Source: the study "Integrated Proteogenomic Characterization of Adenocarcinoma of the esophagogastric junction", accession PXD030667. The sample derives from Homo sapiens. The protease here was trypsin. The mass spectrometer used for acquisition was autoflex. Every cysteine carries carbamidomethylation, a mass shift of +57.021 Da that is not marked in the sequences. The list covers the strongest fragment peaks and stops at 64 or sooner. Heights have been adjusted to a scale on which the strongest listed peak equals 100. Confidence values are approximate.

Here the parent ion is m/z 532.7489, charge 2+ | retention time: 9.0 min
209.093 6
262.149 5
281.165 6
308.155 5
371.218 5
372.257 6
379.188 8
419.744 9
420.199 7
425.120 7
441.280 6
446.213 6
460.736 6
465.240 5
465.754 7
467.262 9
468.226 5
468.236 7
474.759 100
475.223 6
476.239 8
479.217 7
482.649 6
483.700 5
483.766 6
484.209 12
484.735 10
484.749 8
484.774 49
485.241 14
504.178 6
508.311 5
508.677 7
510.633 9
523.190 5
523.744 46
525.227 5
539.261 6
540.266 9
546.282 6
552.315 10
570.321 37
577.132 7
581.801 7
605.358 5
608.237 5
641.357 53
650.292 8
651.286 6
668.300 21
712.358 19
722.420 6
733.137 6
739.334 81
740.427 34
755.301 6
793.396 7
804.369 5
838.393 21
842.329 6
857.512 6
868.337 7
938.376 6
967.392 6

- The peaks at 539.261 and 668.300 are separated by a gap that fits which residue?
  For a gap of 129.039, the match is glutamate (E), with residue mass 129.043.

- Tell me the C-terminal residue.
  Lysine, i.e. K.

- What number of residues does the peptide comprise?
  9 residues in total.

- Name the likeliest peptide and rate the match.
  EPVAES(+79.97)PKK
Chance of being right: 99%

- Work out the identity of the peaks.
  209.093	b2-H2O
308.155	b3-H2O
372.257	y3
441.280	y4-H3PO4
468.236	y8++
483.766	precursor-H3PO4++
523.744	precursor-H2O++
539.261	y4
570.321	y5-H3PO4
641.357	y6-H3PO4
650.292	y5-H2O
651.286	y5-NH3
668.300	y5
739.334	y6
740.427	y7-H3PO4
838.393	y7

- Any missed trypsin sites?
  Missed sites: 1, after K8.

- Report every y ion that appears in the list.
  y3, y4, y5, y6, y7 and y8.

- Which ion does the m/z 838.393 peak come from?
  The peak at m/z 838.393 is the ion y7, which here means the last 7 residues (VAESPKK), charge 1+.